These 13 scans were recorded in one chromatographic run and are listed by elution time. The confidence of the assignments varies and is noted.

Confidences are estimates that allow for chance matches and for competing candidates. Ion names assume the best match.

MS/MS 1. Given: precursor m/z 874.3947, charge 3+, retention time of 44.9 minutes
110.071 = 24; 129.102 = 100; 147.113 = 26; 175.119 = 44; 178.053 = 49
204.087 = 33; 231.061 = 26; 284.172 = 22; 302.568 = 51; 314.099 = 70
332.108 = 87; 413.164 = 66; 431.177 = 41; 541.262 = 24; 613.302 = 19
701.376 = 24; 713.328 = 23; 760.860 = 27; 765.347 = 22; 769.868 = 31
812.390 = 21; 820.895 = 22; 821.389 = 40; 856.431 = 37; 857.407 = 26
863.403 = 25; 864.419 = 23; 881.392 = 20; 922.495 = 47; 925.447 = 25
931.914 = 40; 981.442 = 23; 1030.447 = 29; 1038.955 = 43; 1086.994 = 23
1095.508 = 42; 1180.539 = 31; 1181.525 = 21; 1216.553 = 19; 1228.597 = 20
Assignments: 147.113 [y1 +K] | 284.172 [y2 +H] | 863.403 [y7] | 1216.553 [y10 +SHE] | 765.347 [y13++ +GQQ] | 881.392 [y15++ +MT] | 931.914 [y16++ +T] | 981.442 [y17++ +V] | 1038.955 [y18++ +D] | 1095.508 [y19++ +I] | 231.061 [b2 +DD] | 332.108 [b3 +T] | 431.177 [b4 +V] | 129.102 [y1-H2O] | 1030.447 [y18-NH3++] | 1086.994 [y19-NH3++] | 314.099 [b3-H2O] | 413.164 [b4-H2O] | 110.071 [imm H]
Ranked matches: {"DDTVIDVTMTGQQSHEQEQGHHK via the M+1 peak": "high, 99%"}
Mods: none

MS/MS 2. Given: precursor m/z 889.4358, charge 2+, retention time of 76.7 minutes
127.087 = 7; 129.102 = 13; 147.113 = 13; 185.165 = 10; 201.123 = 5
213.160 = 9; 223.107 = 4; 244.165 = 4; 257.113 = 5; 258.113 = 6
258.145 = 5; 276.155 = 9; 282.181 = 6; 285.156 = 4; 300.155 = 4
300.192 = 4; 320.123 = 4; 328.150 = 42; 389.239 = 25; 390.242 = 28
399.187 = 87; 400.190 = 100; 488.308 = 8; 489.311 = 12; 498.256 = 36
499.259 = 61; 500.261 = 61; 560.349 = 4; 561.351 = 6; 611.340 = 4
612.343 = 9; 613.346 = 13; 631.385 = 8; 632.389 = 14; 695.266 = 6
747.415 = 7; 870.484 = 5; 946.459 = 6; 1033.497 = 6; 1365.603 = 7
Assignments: 147.113 [y1 +K] | 276.155 [y2 +E] | 695.266 [y5 +D[+57.0215]C[+57.0215]S] | 1365.603 [y11] | 213.160 [b2 +LV] | 300.192 [b3 +S] | 129.102 [y1-H2O] | 258.145 [y2-H2O] | 282.181 [b3-H2O] | 611.340 [b6-H2O] | 185.165 [a2]
Ranked matches: {"LVSLSEQNLVD[+57.0215]C[+57.0215]SEK": "very low, 35%", "something else": "medium, 65%"}

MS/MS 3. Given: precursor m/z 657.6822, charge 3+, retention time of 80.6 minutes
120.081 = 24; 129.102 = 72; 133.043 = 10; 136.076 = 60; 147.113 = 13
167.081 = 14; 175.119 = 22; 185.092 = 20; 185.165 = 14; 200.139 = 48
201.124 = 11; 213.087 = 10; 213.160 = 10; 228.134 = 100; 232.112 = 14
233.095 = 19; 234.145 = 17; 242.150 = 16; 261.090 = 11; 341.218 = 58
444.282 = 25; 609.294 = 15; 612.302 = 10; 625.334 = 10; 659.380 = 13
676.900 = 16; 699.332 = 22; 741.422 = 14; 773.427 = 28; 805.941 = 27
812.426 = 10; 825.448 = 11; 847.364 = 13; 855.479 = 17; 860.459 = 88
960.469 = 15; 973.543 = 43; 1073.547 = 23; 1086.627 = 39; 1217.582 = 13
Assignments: 147.113 [y1 +K] | 234.145 [y2 +S] | 444.282 [y4 +PL] | 676.900 [y12++] | 741.422 [y13++ +E] | 805.941 [y14++ +E] | 855.479 [y15++ +V] | 261.090 [b2 +EM] | 129.102 [y1-H2O] | 233.095 [a2]
Ranked matches: {"EMVEELRPEVVSQPLSK via the M+1 peak": "high, 99%"}
Mods: none

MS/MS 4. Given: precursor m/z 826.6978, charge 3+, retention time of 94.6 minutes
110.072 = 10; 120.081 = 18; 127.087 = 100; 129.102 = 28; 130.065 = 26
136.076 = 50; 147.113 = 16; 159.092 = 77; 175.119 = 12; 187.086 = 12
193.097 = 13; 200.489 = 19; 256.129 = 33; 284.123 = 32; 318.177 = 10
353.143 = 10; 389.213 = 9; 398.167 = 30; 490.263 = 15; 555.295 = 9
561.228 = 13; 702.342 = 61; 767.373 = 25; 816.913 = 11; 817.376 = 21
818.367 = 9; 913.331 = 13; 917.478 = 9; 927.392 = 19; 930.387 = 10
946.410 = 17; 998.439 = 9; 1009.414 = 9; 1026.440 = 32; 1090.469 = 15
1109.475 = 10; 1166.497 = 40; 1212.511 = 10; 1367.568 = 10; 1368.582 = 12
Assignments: 147.113 [y1 +K] | 318.177 [y3 +GN] | 389.213 [y4 +A] | 490.263 [y5 +T] | 702.342 [y7 +PD] | 817.376 [y8 +D] | 946.410 [y9 +E] | 1109.475 [y10 +Y] | 1166.497 [y11 +G] | 1026.440 [b10] | 1212.511 [b11 +W] | 129.102 [y1-H2O] | 1009.414 [b10-NH3] | 998.439 [a10] | 136.076 [imm Y] | 159.092 [imm W]
Ranked matches: {"VPDDNEEGGIWVGYEDPDTAGNK via the M+1 peak": "high, 99%"}
Mods: none

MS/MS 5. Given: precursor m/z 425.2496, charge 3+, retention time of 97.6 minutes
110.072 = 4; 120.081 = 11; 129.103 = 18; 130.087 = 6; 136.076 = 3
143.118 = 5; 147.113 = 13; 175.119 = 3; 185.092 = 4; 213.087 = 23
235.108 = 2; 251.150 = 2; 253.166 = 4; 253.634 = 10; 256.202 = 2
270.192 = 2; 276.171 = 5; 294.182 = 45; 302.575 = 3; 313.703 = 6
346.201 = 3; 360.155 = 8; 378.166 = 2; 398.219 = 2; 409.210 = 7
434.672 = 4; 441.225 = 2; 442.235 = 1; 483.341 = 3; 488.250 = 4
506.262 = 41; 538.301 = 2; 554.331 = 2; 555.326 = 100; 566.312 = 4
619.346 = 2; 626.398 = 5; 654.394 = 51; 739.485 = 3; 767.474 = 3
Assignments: 147.113 [y1 +K] | 294.182 [y2 +F] | 409.210 [y3 +D] | 506.262 [y4 +P] | 253.634 [y4++] | 619.346 [y5 +I] | 270.192 [b2 +LR] | 555.326 [b5 +LGD] | 654.394 [b6 +V] | 767.474 [b7 +I] | 129.103 [y1-H2O] | 130.087 [y1-NH3] | 276.171 [y2-H2O] | 488.250 [y4-H2O] | 253.166 [b2-NH3] | 538.301 [b5-NH3] | 626.398 [a6] | 739.485 [a7] | 185.092 [internal-PD-CO] | 213.087 [internal-PD] | 360.155 [internal-PDF] | 120.081 [imm F]
Ranked matches: {"LRLGDVIPDFK via the M+1 peak": "high, 99%"}
Mods: none

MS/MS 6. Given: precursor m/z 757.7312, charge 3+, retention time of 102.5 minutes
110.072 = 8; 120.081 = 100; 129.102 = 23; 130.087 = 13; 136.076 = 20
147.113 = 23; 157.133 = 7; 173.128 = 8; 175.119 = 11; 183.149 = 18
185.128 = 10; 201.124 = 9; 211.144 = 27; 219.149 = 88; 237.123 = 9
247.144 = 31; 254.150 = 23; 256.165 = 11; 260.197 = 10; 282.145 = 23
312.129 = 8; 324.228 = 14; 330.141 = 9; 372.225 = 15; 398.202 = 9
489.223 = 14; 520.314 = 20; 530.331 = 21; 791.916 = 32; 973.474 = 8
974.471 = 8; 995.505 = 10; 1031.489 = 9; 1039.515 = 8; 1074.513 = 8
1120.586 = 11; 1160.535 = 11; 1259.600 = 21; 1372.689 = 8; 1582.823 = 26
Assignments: 147.113 [y1 +K] | 1031.489 [y8] | 1160.535 [y9 +E] | 1259.600 [y10 +V] | 1372.689 [y11 +I] | 1582.823 [y13 +PL] | 791.916 [y13++] | 247.144 [b2 +FV] | 129.102 [y1-H2O] | 130.087 [y1-NH3] | 219.149 [a2] | 173.128 [internal-SL-CO] | 183.149 [internal-LP-CO] | 201.124 [internal-SL] | 211.144 [internal-LP] | 324.228 [internal-LPL] | 330.141 [internal-AGNS] | 110.072 [imm H] | 120.081 [imm F]
Ranked matches: {"FVAGNSLPLIVEFNH[+57.0215]ETAQK": "very low, 20%", "FVAGNSLPLIVE[+57.0215]FNHETAQK": "very low, 10%", "FVAGNSLPLIVEFNHE[+57.0215]TAQK": "very low, 10%", "something else": "low, 60%"}
The fragments leave the site open.

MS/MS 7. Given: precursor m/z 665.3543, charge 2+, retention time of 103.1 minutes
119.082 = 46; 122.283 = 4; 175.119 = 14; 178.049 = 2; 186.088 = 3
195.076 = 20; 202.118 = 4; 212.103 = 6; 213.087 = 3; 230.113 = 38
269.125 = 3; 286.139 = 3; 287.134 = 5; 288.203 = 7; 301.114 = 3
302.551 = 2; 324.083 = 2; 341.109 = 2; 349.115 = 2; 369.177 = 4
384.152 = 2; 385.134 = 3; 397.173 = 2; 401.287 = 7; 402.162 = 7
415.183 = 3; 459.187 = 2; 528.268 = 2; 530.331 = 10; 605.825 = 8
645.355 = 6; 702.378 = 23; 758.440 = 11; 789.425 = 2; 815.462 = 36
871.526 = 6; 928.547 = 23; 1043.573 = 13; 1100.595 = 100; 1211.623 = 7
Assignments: 175.119 [y1 +R] | 288.203 [y2 +L] | 401.287 [y3 +I] | 530.331 [y4 +E] | 702.378 [y5 +D[+57.0215]] | 815.462 [y6 +L] | 928.547 [y7 +I] | 1043.573 [y8 +D] | 1100.595 [y9 +G] | 230.113 [b2 +TQ] | 287.134 [b3 +G] | 402.162 [b4 +D] | 1211.623 [y10-NH3] | 605.825 [y10-H2O++] | 212.103 [b2-H2O] | 213.087 [b2-NH3] | 269.125 [b3-H2O] | 384.152 [b4-H2O] | 385.134 [b4-NH3] | 202.118 [a2] | 186.088 [internal-QG] | 286.139 [internal-LD[+57.0215]] | 301.114 [internal-QGD] | 397.173 [internal-LD[+57.0215]E-H2O] | 415.183 [internal-LD[+57.0215]E] | 528.268 [internal-ILD[+57.0215]E]
Ranked matches: {"TQGDILD[+57.0215]EILR": "medium, 75%", "something else": "very low, 25%"}

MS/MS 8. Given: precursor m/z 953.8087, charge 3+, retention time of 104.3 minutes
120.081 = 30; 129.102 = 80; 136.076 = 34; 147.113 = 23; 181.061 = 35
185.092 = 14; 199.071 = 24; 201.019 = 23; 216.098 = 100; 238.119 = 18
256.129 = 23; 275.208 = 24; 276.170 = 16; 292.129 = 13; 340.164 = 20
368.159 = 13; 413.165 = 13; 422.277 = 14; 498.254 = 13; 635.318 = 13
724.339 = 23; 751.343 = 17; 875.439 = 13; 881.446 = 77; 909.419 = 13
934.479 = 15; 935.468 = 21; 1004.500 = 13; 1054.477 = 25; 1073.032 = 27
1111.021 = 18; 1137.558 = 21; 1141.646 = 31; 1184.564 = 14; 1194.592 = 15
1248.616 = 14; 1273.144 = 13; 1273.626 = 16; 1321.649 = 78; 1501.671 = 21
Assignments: 147.113 [y1 +K] | 275.208 [y2 +K] | 422.277 [y3 +F] | 1141.646 [y9] | 1004.500 [y16++] | 1073.032 [y17++ +H] | 1137.558 [y18++ +E] | 1273.144 [y21++ +SAL] | 1321.649 [y22++ +P] | 881.446 [y22+++] | 216.098 [b2 +SQ] | 129.102 [y1-H2O] | 199.071 [b2-NH3] | 185.092 [internal-PS] | 238.119 [internal-PSA-H2O] | 256.129 [internal-PSA] | 276.170 [internal-FK] | 292.129 [internal-YQ] | 498.254 [internal-PSALE] | 635.318 [internal-PSALEH] | 120.081 [imm F] | 136.076 [imm Y]
Ranked matches: {"SQPSALEHFETSMRDPAFYQLFKK via the M+2 peak": "fairly high, 90%"}
Mods: none

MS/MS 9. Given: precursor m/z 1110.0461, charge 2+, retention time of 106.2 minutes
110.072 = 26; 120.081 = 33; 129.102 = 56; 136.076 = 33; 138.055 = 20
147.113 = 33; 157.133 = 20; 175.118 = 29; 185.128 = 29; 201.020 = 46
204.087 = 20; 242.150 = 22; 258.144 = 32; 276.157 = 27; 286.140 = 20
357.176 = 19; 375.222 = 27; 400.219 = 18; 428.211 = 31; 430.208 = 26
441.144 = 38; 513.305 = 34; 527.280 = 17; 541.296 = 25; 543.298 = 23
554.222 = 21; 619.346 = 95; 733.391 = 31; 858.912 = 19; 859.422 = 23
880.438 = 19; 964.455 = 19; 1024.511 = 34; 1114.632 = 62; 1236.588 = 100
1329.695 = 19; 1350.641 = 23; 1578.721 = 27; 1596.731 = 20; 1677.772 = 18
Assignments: 147.113 [y1 +K] | 276.157 [y2 +E] | 375.222 [y3 +V] | 619.346 [y5 +PF] | 733.391 [y6 +N] | 1024.511 [y9 +GSF] | 1236.588 [y11 +PD] | 1350.641 [y12 +N] | 1578.721 [y14 +NN] | 1677.772 [y15 +V] | 185.128 [b2 +AL] | 428.211 [b5 +ADG] | 541.296 [b6 +I] | 129.102 [y1-H2O] | 258.144 [y2-H2O] | 157.133 [a2] | 400.219 [a5] | 513.305 [a6] | 286.140 [internal-DGI] | 357.176 [internal-LADG] | 120.081 [imm F]
Ranked matches: {"ALADGIVNNNPDGSFNPFVEK via the M+1 peak": "high, 99%"}
Mods: none

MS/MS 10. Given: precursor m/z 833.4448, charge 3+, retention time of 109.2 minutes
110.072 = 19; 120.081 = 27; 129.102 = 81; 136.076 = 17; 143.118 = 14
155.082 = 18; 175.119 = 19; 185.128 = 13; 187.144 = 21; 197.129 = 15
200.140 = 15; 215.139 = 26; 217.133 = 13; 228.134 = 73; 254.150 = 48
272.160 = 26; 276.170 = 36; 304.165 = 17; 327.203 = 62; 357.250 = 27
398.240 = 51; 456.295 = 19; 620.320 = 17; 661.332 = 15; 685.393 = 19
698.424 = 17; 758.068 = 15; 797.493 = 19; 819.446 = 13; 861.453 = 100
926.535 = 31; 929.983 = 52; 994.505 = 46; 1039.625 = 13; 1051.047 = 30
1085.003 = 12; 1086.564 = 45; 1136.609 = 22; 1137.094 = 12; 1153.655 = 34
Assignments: 175.119 [y1 +R] | 620.320 [y5] | 861.453 [y15++] | 929.983 [y16++ +H] | 994.505 [y17++ +E] | 1051.047 [y18++ +I] | 1086.564 [y19++ +A] | 228.134 [b2 +[+43.0058]-AI] | 327.203 [b3 +V] | 398.240 [b4 +A] | 200.140 [a2] | 185.128 [internal-AI] | 110.072 [imm H] | 120.081 [imm F] | 136.076 [imm Y]
Ranked matches: {"[+43.0058]-AIVAIEHPSEVFVISSRPYGQR": "very low, 35%", "something else": "medium, 65%"}

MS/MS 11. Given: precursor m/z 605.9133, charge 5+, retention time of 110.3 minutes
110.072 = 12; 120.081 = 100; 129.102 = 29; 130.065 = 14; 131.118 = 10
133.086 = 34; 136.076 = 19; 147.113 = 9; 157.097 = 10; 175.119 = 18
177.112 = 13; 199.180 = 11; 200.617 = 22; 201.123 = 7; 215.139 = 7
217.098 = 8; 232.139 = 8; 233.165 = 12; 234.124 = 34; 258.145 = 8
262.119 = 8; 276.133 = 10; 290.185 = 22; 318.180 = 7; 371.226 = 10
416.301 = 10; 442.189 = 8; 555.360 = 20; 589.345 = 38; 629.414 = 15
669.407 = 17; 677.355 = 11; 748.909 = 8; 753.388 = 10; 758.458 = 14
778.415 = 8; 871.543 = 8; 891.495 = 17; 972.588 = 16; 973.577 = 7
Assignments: 175.119 [y1 +R] | 416.301 [y3 +LK] | 629.414 [y5 +NV] | 758.458 [y6 +E] | 871.543 [y7 +L] | 972.588 [y8 +T] | 262.119 [b2 +NF] | 234.124 [a2] | 110.072 [imm H] | 120.081 [imm F]
Ranked matches: {"NFFQIAHGGDFSDKNNFLTLENVLKR via the M+1 peak": "fairly high, 90%"}
Mods: none

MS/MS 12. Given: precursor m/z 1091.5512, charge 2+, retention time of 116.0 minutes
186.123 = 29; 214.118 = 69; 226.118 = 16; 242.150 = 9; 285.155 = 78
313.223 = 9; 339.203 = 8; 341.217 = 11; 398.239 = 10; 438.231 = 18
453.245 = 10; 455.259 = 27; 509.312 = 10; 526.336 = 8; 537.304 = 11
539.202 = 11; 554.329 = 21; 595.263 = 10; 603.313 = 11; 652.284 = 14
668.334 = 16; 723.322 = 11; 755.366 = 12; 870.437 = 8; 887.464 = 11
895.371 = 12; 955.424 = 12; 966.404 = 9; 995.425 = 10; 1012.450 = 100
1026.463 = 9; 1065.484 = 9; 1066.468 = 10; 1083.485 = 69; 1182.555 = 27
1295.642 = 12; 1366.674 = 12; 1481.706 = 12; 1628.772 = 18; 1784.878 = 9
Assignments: 668.334 [y5] | 755.366 [y6 +S] | 1012.450 [y8 +PC[+57.0215]] | 1083.485 [y9 +A] | 1182.555 [y10 +V] | 1295.642 [y11 +L] | 1366.674 [y12 +A] | 1481.706 [y13 +D] | 1628.772 [y14 +F] | 214.118 [b2 +NV] | 285.155 [b3 +A] | 398.239 [b4 +L] | 455.259 [b5 +G] | 554.329 [b6 +V] | 887.464 [b9 +FDA] | 995.425 [y8-NH3] | 1065.484 [y9-H2O] | 1066.468 [y9-NH3] | 438.231 [b5-NH3] | 537.304 [b6-NH3] | 870.437 [b9-NH3] | 186.123 [a2] | 526.336 [a6] | 242.150 [internal-ALG] | 341.217 [internal-VALG] | 539.202 [internal-PC[+57.0215]SH[+57.0215]] | 652.284 [internal-PC[+57.0215]SH[+57.0215]I]
Ranked matches: {"NVALGVFDALVAPC[+57.0215]SH[+57.0215]INEV": "low, 50%", "NVALGVFDALVAPC[+57.0215]SHINE[+57.0215]V": "very low, 20%", "something else": "very low, 30%"}
The fragments leave the site open.

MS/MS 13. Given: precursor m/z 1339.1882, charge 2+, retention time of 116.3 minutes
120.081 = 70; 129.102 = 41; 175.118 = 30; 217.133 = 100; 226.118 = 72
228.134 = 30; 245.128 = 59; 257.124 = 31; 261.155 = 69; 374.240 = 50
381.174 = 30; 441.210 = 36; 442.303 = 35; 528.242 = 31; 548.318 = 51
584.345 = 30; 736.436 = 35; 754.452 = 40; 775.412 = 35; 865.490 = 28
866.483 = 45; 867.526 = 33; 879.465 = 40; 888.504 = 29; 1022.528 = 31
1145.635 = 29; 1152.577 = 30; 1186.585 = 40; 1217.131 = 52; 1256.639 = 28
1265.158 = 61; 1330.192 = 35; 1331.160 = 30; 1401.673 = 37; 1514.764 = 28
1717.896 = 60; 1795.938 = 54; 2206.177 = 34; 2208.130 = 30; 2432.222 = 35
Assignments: 261.155 [y2 +NK] | 374.240 [y3 +I] | 775.412 [y6 +C[+57.0215]QL] | 888.504 [y7 +L] | 1145.635 [y10 +GTV] | 2432.222 [y21] | 1265.158 [y22++ +P] | 245.128 [b2 +FP] | 528.242 [b5 +PGE] | 129.102 [y1-H2O] | 1256.639 [b22-H2O++] | 217.133 [a2] | 1330.192 [p-NH3++] | 381.174 [internal-PPGE] | 120.081 [imm F]
Ranked matches: {"FPPGELYEDVIRDGTVLC[+57.0215]QLINK via the M+1 peak": "fairly high, 90%"}
Mods: carbamidomethylation on C18

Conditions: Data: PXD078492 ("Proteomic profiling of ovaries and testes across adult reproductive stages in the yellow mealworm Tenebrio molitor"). Source species: Tenebrio molitor. Sample details: material: ovary; time: 1 days post-eclosion. enzyme=trypsin. Peptides were fragmented with HCD and the spectra were recorded on Q Exactive HF.